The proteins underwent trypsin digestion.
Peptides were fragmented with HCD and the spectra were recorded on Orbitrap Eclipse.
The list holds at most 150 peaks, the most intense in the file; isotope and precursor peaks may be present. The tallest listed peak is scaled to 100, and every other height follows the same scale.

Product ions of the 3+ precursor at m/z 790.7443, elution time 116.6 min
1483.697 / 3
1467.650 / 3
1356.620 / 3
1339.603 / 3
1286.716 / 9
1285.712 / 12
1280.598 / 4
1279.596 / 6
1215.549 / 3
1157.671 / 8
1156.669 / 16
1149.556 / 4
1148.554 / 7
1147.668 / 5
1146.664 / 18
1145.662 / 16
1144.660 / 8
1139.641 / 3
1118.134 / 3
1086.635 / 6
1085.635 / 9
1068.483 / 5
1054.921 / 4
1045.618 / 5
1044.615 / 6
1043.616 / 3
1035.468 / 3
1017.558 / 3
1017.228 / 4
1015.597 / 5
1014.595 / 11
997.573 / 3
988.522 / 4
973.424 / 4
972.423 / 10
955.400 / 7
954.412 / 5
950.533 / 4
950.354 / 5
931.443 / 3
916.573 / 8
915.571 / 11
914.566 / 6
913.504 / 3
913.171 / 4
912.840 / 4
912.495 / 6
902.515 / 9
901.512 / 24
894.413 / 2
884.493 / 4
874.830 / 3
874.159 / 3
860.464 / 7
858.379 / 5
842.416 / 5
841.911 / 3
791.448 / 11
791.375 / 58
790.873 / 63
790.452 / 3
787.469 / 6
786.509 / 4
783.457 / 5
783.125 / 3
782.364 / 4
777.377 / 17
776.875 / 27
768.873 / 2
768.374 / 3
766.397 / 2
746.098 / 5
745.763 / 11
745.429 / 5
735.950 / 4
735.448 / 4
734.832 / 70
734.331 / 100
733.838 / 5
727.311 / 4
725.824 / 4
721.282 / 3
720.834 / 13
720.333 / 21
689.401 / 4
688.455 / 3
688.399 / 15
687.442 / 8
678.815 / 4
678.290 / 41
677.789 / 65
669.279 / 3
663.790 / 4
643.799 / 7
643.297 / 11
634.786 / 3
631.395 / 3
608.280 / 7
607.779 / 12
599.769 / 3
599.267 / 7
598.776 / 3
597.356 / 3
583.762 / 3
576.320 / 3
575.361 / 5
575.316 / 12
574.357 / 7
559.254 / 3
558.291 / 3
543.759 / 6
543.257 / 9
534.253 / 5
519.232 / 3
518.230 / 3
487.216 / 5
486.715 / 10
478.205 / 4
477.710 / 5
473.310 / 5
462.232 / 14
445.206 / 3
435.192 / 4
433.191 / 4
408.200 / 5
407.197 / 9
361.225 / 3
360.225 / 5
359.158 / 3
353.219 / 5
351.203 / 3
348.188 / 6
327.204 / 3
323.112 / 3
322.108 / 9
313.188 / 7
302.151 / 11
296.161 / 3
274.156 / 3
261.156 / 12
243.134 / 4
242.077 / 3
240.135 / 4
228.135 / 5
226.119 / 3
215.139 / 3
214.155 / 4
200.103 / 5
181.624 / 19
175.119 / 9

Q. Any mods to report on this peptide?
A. No, nothing to report.

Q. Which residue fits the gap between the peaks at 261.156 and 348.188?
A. The distance between the peaks is 87.032, which fits the residue mass of serine (S), 87.032.

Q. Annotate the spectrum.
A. 261.16 y2, 348.19 y3, 462.23 y4, 575.32 y5, 688.40 y6, 787.47 y7, 901.51 y8, 1014.60 y9, 1085.64 y10, 1156.67 y11, 1285.71 y12, 200.10 b2, 313.19 b3, 559.25 b5, 858.38 b8, 972.42 b9, 1356.62 b13, 445.21 y4-NH3, 558.29 y5-NH3, 884.49 y8-NH3, 997.57 y9-NH3, 1139.64 y11-NH3, 296.16 b3-NH3, 727.31 b7-NH3, 954.41 b9-H2O, 955.40 b9-NH3, 1068.48 b10-NH3, 1339.60 b13-NH3, 327.20 internal LNV, 576.32 y5 iso1, 689.40 y6 iso1, 902.52 y8 iso1, 973.42 b9 iso1, 1015.60 y9 iso1, 1086.64 y10 iso1, 1157.67 y11 iso1, 1286.72 y12 iso1

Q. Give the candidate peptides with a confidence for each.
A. {"QALMDNANNLEAALNVLLNSNK": 0.99}